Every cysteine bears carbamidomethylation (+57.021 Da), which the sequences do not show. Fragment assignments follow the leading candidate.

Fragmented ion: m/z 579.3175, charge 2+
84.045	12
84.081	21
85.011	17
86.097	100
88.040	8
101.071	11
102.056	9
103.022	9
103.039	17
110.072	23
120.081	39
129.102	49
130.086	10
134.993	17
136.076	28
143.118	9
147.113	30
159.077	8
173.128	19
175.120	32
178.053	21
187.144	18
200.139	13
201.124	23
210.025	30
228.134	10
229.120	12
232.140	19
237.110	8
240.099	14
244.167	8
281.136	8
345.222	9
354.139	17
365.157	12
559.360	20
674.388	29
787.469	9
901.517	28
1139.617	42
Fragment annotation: 175.120 -> y1+ +R; 232.140 -> y2+ +G; 345.222 -> y3+ +L; 559.360 -> y5+ +TL; 674.388 -> y6+ +D; 787.469 -> y7+ +I; 901.517 -> y8+ +N; 240.099 -> b2-NH3+; 354.139 -> b3-NH3+; 101.071 -> a1+; 84.045 -> immonium Q-NH3; 86.097 -> immonium L/I; 88.040 -> immonium D
Ranked matches:
* QQNIDTLLGR (prob. 99%)
Elemental formula: C48H84N16O17 | Theoretical neutral mass: 1156.6200 Da | Error: +0.4 ppm | Share of listed intensity explained: 38% | Bond coverage: 7 of 9 | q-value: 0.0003 | Organism: Saccharomyces cerevisiae | Measured neutral mass: 1156.620 Da

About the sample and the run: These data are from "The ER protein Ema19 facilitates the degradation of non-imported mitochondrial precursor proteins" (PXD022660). The study's record names Chlamydomonas reinhardtii and Saccharomyces cerevisiae. Sample conditions: material: cell lysate; medium: full medium with 2% glucose; extract: GFP-Trap co-immunoprecipitation, on-bead tryptic digest. Peptides were generated by digestion with trypsin. For these measurements the instrument was Q Exactive HF. Fragment m/z values are singly charged equivalents where a charge could be assigned, and as recorded otherwise.